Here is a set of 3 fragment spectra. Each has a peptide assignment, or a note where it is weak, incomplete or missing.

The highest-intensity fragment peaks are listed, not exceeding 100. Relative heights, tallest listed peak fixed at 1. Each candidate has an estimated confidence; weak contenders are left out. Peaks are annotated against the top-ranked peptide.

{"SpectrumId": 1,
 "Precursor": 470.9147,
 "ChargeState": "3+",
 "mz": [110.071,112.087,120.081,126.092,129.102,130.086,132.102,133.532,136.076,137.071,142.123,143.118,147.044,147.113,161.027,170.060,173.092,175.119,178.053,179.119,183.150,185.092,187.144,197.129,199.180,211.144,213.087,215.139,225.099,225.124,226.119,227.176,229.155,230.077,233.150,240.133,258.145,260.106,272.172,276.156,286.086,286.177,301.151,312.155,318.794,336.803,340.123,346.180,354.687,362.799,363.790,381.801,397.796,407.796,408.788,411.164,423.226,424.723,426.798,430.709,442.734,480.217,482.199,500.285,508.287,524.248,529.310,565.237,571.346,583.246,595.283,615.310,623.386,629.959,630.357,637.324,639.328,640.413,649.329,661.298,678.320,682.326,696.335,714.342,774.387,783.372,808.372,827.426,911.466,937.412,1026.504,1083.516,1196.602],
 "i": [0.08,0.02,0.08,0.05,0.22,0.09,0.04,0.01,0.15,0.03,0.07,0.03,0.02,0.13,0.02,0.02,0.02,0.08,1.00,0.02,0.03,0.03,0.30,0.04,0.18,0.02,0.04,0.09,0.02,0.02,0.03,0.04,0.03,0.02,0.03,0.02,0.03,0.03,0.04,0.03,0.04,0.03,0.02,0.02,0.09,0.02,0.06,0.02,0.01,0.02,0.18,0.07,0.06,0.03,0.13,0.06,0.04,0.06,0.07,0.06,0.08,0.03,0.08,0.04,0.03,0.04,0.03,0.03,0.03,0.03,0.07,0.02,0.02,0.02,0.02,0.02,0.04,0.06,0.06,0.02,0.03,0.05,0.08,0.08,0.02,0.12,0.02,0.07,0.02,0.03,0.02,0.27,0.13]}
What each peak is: y1 +K 147.11, y2 +E 276.16, y3 +F 423.23, y5 +C(cam)V 682.33, y6 +T 783.37, y7 +K 911.47, y8 +N(deam) 1026.50, y9 +G 1083.52, y10 +I 1196.60, y11++ +T 649.33, b2 +IT 215.14, y1-H2O 129.10, y1-NH3 130.09, y2-H2O 258.15, b2-H2O 197.13, a2 187.14, internal GN(deam)K 301.15, F immonium 120.08
First choice: ITIGN(deam)KTC(cam)VFEK, 98%

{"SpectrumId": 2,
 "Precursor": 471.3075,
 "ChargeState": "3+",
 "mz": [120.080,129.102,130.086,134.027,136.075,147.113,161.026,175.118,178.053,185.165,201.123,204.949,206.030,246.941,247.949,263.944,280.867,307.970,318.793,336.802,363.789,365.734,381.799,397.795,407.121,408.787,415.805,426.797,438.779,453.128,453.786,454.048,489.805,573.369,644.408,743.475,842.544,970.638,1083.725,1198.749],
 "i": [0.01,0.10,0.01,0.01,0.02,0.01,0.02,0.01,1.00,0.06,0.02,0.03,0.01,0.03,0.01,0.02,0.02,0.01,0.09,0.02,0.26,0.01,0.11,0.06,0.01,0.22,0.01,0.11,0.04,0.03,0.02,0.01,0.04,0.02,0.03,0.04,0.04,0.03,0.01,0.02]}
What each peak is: y1 +K 147.11, y6 573.37, y7 +A 644.41, y8 +V 743.48, y9 +V 842.54, y10 +K 970.64, y11 +I 1083.73, y12 +D 1198.75, y1-H2O 129.10, y1-NH3 130.09, y2-NH3 201.12, a2 185.17
First choice: VIDIKVVAGAKVAK with an M+1 precursor, 90%

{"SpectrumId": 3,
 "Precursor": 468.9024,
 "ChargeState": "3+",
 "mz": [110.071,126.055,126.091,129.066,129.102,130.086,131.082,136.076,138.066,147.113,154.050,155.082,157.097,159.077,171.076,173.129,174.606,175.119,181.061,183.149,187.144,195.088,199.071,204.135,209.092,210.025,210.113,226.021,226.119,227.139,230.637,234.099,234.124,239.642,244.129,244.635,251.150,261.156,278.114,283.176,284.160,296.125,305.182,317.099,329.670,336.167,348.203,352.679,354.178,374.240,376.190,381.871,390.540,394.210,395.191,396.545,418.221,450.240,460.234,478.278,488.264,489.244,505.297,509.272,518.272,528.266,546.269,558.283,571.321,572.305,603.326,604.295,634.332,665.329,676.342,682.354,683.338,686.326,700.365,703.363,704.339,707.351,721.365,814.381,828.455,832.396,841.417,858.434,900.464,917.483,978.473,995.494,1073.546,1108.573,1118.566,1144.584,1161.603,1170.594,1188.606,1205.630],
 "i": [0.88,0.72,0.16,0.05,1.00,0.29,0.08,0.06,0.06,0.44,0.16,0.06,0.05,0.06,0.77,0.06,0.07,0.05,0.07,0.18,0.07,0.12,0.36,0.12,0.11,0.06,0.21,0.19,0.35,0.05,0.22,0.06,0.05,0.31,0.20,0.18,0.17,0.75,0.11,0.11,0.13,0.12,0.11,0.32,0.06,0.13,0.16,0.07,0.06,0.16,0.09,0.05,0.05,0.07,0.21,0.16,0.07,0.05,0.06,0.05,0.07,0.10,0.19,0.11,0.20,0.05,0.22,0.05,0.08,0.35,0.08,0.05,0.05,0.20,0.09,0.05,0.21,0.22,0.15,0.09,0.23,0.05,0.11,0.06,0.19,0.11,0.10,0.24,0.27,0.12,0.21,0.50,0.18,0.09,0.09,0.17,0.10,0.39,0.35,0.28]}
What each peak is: none
First choice: no peptide assigned

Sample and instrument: The sample analysed here came from Homo sapiens. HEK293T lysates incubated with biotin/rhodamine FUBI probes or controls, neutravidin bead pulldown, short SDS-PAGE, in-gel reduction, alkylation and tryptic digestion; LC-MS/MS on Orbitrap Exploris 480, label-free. Recorded for this sample: strain: HEK293T; material: cell lysate pulldown; extract: neutravidin affinity pulldown. For digestion, trypsin was used. MS instrument: Orbitrap Exploris 480. Fragment peaks have been charge-reduced to 1+ wherever their charge could be determined.